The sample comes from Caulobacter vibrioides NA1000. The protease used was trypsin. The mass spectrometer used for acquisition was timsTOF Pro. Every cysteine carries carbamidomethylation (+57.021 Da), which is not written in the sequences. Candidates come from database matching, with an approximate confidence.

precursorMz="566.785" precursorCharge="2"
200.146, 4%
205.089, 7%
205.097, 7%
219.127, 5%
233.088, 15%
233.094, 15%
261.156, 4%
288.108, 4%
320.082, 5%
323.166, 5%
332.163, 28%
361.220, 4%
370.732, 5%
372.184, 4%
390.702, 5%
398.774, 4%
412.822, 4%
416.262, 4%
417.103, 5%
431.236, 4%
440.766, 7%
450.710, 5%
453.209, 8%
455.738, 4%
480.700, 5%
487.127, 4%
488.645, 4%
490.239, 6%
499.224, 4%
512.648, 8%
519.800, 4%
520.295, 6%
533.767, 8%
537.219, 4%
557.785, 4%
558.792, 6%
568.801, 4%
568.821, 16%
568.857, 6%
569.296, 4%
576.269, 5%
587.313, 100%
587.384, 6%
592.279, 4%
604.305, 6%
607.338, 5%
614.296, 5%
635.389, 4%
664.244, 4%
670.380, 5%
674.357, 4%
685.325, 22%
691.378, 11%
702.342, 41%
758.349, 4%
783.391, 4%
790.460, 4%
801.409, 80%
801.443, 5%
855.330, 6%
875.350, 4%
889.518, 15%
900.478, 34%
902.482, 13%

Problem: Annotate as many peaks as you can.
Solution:
587.313,y5+
801.409,y7+
702.342,y6+
900.478,y8+
332.163,b3+
233.094,b2+
431.236,b4+
361.220,y3+
783.391,y7-H2O+
557.785,parent-H2O++

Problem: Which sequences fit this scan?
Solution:
* TMVVDPESVR - very strong

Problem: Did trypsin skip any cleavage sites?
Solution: Missed sites: 0.

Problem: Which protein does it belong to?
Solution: DUF484 domain-containing protein (CCNA_00350, A0A0H3C6L2), residues 10 to 19.